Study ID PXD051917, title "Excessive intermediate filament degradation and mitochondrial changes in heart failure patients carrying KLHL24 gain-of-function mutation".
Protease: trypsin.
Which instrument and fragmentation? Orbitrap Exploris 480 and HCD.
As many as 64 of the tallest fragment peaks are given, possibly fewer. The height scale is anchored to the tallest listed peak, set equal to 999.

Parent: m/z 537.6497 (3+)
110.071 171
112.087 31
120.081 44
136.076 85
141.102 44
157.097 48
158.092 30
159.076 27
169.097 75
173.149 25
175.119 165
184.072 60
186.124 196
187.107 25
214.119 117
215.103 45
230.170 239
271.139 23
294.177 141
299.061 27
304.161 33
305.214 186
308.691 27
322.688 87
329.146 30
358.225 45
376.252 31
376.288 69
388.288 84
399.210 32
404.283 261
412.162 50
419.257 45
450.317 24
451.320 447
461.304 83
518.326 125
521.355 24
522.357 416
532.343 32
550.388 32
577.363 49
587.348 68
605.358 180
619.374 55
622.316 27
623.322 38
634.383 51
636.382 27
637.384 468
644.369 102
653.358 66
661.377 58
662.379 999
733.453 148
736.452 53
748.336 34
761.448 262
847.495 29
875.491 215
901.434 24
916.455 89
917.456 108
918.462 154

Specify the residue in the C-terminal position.
Lysine, symbol K.

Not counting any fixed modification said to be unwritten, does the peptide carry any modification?
Yes, this peptide carries a TMTpro tag on the N-terminus, deamidation on N9 and a TMTpro tag on K11.

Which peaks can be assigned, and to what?
451.320 y1, 522.357 y2, 637.384 y3, 736.452 y4, 404.283 b1, 461.304 b2, 518.326 b3, 605.358 b4, 662.379 b5, 761.448 b6, 875.491 b7, 619.374 y3-H2O, 587.348 b4-H2O, 644.369 b5-H2O, 376.288 a1, 577.363 a4, 634.383 a5, 733.453 a6, 847.495 a7, 157.097 int GV, 186.124 int VN-CO, 187.107 int VN[+0.9840]-CO, 214.119 int VN, 215.103 int VN[+0.9840], 271.139 int GVN, 329.146 int NVN[+0.9840], 305.214 intact tag

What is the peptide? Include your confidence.
[+304.2071]-VGGSGVNVN[+0.9840]AK[+304.2071]
Estimated probability: 0.99

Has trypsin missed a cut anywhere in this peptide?
No missed sites.